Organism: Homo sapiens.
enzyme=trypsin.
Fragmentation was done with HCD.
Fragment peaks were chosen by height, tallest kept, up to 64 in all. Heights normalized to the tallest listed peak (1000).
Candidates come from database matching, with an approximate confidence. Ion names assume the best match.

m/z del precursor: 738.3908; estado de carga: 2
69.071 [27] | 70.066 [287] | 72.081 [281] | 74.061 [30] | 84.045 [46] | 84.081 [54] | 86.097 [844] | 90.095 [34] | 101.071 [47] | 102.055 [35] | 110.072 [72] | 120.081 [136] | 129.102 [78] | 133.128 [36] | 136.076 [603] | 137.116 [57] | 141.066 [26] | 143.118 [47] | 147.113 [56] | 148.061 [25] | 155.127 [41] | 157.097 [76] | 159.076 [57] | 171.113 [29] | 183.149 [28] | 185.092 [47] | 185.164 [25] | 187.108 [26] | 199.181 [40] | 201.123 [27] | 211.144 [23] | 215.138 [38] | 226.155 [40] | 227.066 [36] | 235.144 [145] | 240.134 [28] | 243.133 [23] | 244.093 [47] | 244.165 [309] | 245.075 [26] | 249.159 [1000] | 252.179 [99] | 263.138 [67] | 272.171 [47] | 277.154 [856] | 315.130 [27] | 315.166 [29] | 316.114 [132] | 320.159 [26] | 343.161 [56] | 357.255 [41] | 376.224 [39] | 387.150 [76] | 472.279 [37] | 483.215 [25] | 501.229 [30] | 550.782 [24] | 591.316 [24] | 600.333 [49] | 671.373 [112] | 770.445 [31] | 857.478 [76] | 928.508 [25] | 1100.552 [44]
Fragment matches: 70.066 immonium P, 72.081 immonium V, 84.045 immonium Q-NH3, 84.081 immonium K-NH3, 86.097 immonium L/I, 101.071 immonium Q, 129.102 y(1)-H2O, 136.076 immonium Y, 141.066 AS-H2O internal, 143.118 VA-CO internal, 147.113 y(1), 157.097 VG internal, 159.076 AS internal, 171.113 VA internal, 183.149 IP-CO internal, 187.108 SV internal, 211.144 IP internal, 226.155 y(2)-H2O, 235.144 YV-CO internal, 244.093 QD internal, 244.165 y(2), 249.159 a(2), 263.138 YV internal, 277.154 b(2), 315.130 AQD internal, 320.159 YVG internal, 343.161 VGN[Deamidated]A internal, 376.224 b(3), 472.279 y(4), 550.782 y(11)++, 591.316 y(12)-H2O++, 600.333 y(5), 671.373 y(6), 770.445 y(7), 857.478 y(8), 928.508 y(9), 1100.552 y(11)
Best candidate: IYVGN[Deamidated]ASVAQDIPK
Confidence in the match: 0.99
Calculated mass: 1474.7668 Da | Precursor mass error: +0.2 ppm | Backbone bonds with an ion: 10 of 13 | From protein: Dual specificity protein phosphatase 3 (DUSP3, P51452) | Residues: 37-50